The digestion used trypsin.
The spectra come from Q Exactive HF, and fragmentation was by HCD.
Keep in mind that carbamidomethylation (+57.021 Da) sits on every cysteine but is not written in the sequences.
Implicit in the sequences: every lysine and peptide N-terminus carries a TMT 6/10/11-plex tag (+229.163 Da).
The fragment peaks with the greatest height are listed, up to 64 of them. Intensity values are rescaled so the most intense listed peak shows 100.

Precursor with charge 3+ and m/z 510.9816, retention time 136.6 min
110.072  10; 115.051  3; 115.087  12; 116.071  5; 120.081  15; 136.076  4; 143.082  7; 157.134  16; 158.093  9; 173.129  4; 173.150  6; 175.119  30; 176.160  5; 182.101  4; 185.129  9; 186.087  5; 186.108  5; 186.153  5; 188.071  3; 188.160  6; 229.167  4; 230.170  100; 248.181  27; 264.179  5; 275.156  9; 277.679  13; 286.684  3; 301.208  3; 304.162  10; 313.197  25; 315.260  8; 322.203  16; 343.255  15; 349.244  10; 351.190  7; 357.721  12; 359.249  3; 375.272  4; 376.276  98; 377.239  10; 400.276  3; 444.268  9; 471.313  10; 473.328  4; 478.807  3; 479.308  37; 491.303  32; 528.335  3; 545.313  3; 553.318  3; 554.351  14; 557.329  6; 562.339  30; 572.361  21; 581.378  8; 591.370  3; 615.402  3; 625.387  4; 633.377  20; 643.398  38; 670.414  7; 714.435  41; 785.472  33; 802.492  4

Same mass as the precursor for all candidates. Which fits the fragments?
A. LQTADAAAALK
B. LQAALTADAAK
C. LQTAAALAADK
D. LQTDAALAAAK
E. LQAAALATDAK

LQTAAALAADK, choice C. b and y ions with a match: 5 for A, 4 for B, 10 for C, 4 for D and 4 for E.

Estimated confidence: 99%
Assigned peaks:
| m/z | ion |
|---|---|
| 115.087 | internal AA-CO |
| 143.082 | internal AA |
| 157.134 | internal AL-CO |
| 185.129 | internal AL |
| 230.170 | tag ion |
| 315.260 | a1 |
| 343.255 | b1 |
| 359.249 | y1-NH3 |
| 376.276 | y1 |
| 471.313 | b2 |
| 491.303 | y2 |
| 545.313 | y3-NH3 |
| 554.351 | b3-H2O |
| 562.339 | y3 |
| 572.361 | b3 |
| 615.402 | a4 |
| 625.387 | b4-H2O |
| 633.377 | y4 |
| 643.398 | b4 |
| 714.435 | b5 |
| 785.472 | b6 |